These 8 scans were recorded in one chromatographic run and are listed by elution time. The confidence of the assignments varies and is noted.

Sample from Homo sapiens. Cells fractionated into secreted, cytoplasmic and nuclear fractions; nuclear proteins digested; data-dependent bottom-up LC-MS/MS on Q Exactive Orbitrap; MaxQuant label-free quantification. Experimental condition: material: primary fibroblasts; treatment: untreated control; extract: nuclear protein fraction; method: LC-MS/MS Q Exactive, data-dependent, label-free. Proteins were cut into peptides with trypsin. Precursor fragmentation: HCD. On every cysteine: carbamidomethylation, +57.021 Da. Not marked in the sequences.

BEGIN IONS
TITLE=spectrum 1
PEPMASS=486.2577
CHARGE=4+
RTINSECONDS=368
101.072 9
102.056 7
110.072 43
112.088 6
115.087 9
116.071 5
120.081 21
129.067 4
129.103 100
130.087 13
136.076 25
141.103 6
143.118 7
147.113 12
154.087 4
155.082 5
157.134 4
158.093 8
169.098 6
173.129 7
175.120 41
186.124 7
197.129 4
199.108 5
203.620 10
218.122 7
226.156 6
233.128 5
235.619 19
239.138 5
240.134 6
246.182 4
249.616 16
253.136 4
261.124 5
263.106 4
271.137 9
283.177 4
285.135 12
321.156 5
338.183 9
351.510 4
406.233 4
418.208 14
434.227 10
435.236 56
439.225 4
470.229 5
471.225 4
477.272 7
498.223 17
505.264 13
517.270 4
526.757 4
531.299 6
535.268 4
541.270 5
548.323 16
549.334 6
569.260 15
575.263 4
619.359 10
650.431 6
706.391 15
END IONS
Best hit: GRM(ox)HAPGKGLSQSALPYR, 90%
Assigned peaks:
101.072  Imm-Q
110.072  Imm-H
112.088  Imm-R-NH3
136.076  Imm-Y
141.103  int. AP-CO
155.082  int. PG
158.093  y1-NH3
169.098  int. AP
175.120  y1
186.124  int. GK
218.122  y3++
233.128  int. PY-CO
249.616  b4++
261.124  int. PY
283.177  int. PGK
285.135  b5++
321.156  y2-NH3
338.183  y2
418.208  y3-NH3
434.227  b4-CH4SO
435.236  y3
470.229  a4
498.223  b4
505.264  b5-CH4SO
531.299  y4-NH3
541.270  a5
548.323  y4
569.260  b5
619.359  y5
706.391  y6

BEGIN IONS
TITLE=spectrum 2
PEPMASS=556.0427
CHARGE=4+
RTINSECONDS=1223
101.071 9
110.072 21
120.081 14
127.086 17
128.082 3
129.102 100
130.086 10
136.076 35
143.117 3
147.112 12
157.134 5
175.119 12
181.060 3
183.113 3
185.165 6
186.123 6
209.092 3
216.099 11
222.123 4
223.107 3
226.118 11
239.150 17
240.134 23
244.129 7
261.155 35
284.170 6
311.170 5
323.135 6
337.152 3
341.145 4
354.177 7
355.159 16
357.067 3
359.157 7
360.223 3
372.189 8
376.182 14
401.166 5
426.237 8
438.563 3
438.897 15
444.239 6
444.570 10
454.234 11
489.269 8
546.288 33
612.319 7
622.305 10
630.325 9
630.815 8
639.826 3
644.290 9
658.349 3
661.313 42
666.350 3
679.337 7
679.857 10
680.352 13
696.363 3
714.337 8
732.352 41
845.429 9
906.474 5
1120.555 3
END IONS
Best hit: QKDVKDGKYSQVLAN(deam)GLDNK, 90%
Assigned peaks:
101.071  a1
120.081  b2-H2O++
129.102  y1-H2O
130.086  y1-NH3
136.076  Imm-Y
147.112  y1
186.123  int. GK
216.099  int. SQ
239.150  b2-H2O
240.134  b2-NH3
244.129  y2-NH3
261.155  y2
354.177  b3-H2O
355.159  b3-NH3
359.157  y3-NH3
372.189  b3
376.182  y3
401.166  int. N(deam)GLD
454.234  b4-NH3
489.269  y4
546.288  y5
630.325  b11-H2O++
630.815  b11-NH3++
644.290  y6-NH3
661.313  y6
679.857  b12-H2O++
680.352  b12-NH3++
696.363  b6-H2O
714.337  y7-H2O
732.352  y7
845.429  y8

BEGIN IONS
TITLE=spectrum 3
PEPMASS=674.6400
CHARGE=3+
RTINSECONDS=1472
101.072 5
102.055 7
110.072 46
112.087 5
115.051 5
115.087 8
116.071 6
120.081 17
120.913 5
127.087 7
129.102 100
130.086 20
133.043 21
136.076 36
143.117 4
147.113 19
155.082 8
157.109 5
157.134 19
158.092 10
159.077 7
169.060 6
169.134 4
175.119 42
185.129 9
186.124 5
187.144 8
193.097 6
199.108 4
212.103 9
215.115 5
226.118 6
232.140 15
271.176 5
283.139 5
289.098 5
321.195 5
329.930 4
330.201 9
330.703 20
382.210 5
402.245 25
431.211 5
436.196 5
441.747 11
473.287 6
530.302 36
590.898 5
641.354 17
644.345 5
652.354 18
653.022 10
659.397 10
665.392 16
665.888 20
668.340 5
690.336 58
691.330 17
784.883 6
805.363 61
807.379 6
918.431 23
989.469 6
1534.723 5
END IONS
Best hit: EGPN(deam)KTGTSCALDCGAGIGR, 85% / something unlisted, 15%
Assigned peaks:
102.055  a1
112.087  Imm-R-NH3
133.043  Imm-C(cam)
157.109  y1-H2O
158.092  y1-NH3
159.077  a2
169.060  b2-H2O
175.119  y1
215.115  y2-NH3
232.140  y2
289.098  int. CGA
402.245  y4
473.287  y5
530.302  y6
690.336  y7
805.363  y8
918.431  y9
989.469  y10

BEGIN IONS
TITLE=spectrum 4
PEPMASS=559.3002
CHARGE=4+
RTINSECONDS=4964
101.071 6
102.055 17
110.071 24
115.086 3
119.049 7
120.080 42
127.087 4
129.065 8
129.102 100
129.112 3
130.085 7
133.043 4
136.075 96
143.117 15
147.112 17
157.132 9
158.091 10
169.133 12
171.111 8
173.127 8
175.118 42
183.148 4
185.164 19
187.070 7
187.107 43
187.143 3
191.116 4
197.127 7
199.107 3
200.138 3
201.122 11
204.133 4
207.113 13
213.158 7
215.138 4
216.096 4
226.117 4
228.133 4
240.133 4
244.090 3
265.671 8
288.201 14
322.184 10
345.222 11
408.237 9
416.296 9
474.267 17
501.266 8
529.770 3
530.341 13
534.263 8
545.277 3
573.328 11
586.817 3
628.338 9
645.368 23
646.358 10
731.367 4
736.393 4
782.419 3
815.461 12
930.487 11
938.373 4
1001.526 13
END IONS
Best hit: DVKDGKYSQVLAN(deam)GLDNKLR, 90%
Assigned peaks:
101.071  Imm-Q
129.112  Imm-R
136.075  Imm-Y
158.091  y1-NH3
175.118  y1
187.107  a2
200.138  y3-NH3++
244.090  int. AN(deam)G
265.671  y4++
288.201  y2
408.237  y7++
416.296  y3
501.266  y9++
530.341  y4
628.338  y5-NH3
645.368  y5
815.461  y7
930.487  y8
1001.526  y9

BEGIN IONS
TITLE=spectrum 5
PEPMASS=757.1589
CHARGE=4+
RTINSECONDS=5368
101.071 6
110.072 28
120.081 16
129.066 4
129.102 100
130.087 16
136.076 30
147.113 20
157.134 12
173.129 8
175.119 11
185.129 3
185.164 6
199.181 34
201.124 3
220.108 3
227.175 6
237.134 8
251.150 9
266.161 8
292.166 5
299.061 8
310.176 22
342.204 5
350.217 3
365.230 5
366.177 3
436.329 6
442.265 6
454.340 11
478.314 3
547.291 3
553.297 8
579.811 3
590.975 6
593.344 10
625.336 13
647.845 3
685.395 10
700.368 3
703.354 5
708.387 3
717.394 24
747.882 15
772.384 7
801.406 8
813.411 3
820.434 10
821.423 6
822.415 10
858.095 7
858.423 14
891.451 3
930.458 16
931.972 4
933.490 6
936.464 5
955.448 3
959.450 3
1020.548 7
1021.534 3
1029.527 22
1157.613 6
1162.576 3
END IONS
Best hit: LIKVHLDKAQQN(deam)NVEHKVETFSGVYK, 25% / LIKVHLDKAQQNN(deam)VEHKVETFSGVYK, 25% / LIKVHLDKAQ(deam)QNNVEHKVETFSGVYK, 15% / LIKVHLDKAQQ(deam)NNVEHKVETFSGVYK, 15% / something unlisted, 20%
The peaks do not settle the modification site.
Assigned peaks, assuming the first:
101.071  Imm-Q
110.072  Imm-H
120.081  Imm-F
129.102  y1-H2O
130.087  y1-NH3
136.076  Imm-Y
147.113  y1
199.181  a2
227.175  b2
237.134  int. VH
251.150  int. HL
266.161  int. HK
292.166  y2-H2O
310.176  y2
350.217  int. VHL
365.230  int. KVH
366.177  int. HLD
436.329  b4-H2O
454.340  b4
478.314  int. IKVH
553.297  y5
647.845  y11++
700.368  y6
703.354  y12-H2O++
801.406  y7
858.095  y22+++
858.423  y22+++ isotope
930.458  y8
1029.527  y9
1157.613  y10

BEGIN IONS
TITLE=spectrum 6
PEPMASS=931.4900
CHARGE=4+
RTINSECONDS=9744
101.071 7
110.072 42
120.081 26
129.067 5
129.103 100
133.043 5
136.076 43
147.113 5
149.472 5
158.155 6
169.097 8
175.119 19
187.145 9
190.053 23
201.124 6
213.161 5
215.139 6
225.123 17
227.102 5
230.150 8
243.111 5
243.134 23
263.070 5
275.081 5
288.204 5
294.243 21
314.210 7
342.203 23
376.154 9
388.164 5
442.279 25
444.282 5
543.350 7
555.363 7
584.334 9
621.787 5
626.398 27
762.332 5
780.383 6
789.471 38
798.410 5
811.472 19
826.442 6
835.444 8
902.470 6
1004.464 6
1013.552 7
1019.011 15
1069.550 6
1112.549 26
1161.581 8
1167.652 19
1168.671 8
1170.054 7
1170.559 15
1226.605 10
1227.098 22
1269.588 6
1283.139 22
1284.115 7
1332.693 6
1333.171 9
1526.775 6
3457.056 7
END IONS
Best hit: TKTLVKN(deam)CIVLIDSTPYRQWYESHYALPLGR, 45% / TKTLVKNCIVLIDSTPYRQ(deam)WYESHYALPLGR, 45% / TKTLVKNCIVLIDSTPYRQWYESHYALPLGR with an M+1 precursor, 5%
Assigned peaks, assuming the first:
101.071  Imm-Q
110.072  Imm-H
133.043  Imm-C(cam)
136.076  Imm-Y
175.119  y1
230.150  b2
314.210  int. TLV
342.203  int. LID
388.164  int. SHY
442.279  y4
444.282  b4
543.350  b5
555.363  y5
626.398  y6
780.383  y19+++
789.471  y7
1013.552  y9
1112.549  y18++
1170.054  y19++
1170.559  y19++ isotope
1226.605  y20++
1227.098  y20++ isotope
1283.139  y21++
1332.693  y22++
1526.775  y25++

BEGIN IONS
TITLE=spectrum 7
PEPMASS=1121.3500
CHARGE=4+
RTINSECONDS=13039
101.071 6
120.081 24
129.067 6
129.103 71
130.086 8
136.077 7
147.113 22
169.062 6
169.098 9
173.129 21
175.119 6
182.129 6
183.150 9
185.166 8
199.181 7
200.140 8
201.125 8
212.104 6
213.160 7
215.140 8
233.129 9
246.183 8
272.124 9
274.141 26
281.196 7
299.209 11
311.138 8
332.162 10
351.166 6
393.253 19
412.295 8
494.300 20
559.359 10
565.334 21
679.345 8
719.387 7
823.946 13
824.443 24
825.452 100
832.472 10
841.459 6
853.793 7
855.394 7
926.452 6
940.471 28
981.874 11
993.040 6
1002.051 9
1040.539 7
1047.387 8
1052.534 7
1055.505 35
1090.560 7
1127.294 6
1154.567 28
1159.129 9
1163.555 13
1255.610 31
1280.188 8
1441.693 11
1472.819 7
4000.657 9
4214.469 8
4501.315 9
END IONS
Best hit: KAVLFCLSEDKKN(deam)IILEEGKEILVGDVGQTVDDPYATFVK, 80% / KAVLFCLSEDKKNIILEEGKEILVGDVGQTVDDPYATFVK with an M+1 precursor, 10%
Assigned peaks, assuming the first:
101.071  Imm-Q
120.081  Imm-F
129.103  y1-H2O
130.086  y1-NH3
136.077  Imm-Y
147.113  y1
173.129  int. LS-CO
182.129  b2-H2O
185.166  int. VL-CO
200.140  b2
201.125  int. LS
213.160  int. VL
246.183  y2
272.124  int. VGD
281.196  b3-H2O
299.209  b3
332.162  int. PYA
393.253  y3
412.295  b4
494.300  y4
559.359  b5
565.334  y5
679.345  int. PYATFV
719.387  b6
824.443  b14++
825.452  y7
832.472  b7
853.793  b22+++
940.471  y8
981.874  b26+++
993.040  b17-H2O++
1002.051  b17++
1055.505  y9
1154.567  y10
1159.129  b20++
1163.555  b10
1255.610  y11
1280.188  b22++

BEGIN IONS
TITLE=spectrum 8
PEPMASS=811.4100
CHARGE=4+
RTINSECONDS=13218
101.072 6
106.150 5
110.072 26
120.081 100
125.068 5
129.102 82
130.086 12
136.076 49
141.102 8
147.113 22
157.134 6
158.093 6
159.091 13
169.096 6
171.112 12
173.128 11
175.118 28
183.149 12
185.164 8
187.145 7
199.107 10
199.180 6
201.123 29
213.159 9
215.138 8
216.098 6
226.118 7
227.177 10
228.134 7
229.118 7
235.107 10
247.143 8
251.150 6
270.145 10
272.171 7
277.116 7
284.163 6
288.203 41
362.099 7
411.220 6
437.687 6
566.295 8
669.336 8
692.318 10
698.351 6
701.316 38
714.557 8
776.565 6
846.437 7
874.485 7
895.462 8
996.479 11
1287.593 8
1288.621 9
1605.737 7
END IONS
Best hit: TPALVFEHVNNTDFKQLYQTLTDYDIR with an M+1 precursor, 55% / something unlisted, 45%
Assigned peaks:
101.072  Imm-Q
110.072  Imm-H
120.081  Imm-F
136.076  Imm-Y
158.093  y1-NH3
171.112  a2
175.118  y1
199.107  b2
270.145  b3
288.203  y2
566.295  y4
895.462  b8